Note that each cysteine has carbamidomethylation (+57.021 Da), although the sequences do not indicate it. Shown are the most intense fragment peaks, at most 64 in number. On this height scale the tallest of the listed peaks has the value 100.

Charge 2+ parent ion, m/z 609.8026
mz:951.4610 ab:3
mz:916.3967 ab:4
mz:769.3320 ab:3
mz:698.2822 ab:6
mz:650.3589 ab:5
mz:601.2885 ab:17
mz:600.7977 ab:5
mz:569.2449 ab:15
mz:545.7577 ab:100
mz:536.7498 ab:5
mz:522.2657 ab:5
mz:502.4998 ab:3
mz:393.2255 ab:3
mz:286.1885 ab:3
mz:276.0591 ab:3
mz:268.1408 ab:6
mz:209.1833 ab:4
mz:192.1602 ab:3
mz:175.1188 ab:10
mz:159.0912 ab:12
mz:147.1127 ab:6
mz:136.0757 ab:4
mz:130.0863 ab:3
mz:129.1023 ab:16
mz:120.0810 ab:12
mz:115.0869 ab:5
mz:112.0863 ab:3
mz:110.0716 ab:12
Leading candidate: (-17.03)-QRWDEAFRK, probability 0.99
Calculated mass: 1217.5942 Da
Intensity explained: 45%
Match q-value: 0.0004
Protein match: DNA repair nuclease/redox regulator APEX1 (APEX1, P27695)
Protein positions: 186-194
Organism: Homo sapiens
Stretches of unproven order: Q1-R2, W3-D4
Peak assignments: imm R-17 = 112.0863, imm F = 120.0810, y1-18 = 129.1023, y1-17 = 130.0863, y1 = 147.1127, imm W = 159.0912, b2 = 268.1408, y2-17 = 286.1885, b8(2+) = 536.7498, b4 = 569.2449, parent-18(2+) = 600.7977, parent-17(2+) = 601.2885, y5 = 650.3589, b5 = 698.2822, b6 = 769.3320, b7 = 916.3967, y7 = 951.4610

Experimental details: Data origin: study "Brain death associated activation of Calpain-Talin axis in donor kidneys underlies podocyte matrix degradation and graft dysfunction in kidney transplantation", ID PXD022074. The sample was prepared from Homo sapiens. Conditions of this sample: run type: fraction series; material: kidney cortex biopsy, pooled; fraction: gel slice 16. Enzyme: trypsin. The instrument used was Q Exactive HF.